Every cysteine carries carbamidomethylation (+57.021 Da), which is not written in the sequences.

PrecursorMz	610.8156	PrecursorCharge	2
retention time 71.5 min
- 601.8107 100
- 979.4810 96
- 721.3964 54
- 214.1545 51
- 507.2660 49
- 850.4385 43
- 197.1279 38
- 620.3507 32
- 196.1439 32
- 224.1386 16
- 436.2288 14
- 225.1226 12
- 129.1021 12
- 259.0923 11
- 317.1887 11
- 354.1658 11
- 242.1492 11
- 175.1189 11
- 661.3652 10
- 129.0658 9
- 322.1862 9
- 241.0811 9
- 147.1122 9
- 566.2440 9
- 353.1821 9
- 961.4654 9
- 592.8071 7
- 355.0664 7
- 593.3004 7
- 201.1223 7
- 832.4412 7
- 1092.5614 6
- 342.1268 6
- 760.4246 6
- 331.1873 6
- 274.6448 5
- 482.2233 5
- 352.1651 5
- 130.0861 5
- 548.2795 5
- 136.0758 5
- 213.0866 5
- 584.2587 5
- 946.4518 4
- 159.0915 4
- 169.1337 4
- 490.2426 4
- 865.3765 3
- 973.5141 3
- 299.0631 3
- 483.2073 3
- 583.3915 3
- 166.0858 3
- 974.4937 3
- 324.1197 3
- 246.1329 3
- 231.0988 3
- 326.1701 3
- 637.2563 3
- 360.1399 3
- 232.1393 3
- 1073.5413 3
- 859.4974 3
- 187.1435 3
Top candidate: QIEETLANFR (firm)
Mods: none
Bonds covered: 9 of 9
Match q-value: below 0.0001
Observed mass: 1219.617 Da
Assigned peaks:
175.1189,y1
213.0866,internal ET-H2O
214.1545,a2
224.1386,b2-H2O
225.1226,b2-NH3
231.0988,internal ET
241.0811,internal EE-H2O
242.1492,b2
259.0923,internal EE
322.1862,y2
342.1268,internal EET-H2O
353.1821,b3-H2O
354.1658,b3-NH3
360.1399,internal EET
436.2288,y3
482.2233,b4-H2O
483.2073,b4-NH3
490.2426,y8^2+
507.2660,y4
584.2587,b5-NH3
601.8107,precursor-H2O^2+
620.3507,y5
721.3964,y6
850.4385,y7
961.4654,y8-H2O
979.4810,y8
1092.5614,y9

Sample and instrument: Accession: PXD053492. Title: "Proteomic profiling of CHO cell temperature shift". In terms of species, the sample is from Cricetulus griseus. Sample details: strain: CHO-K1 (monoclonal antibody producing); material: cells; medium: SFM-II; treatment: temperature shift to 31 °C. Protein cleavage by trypsin. Tandem mass spectra were obtained on Orbitrap Eclipse by means of HCD fragmentation.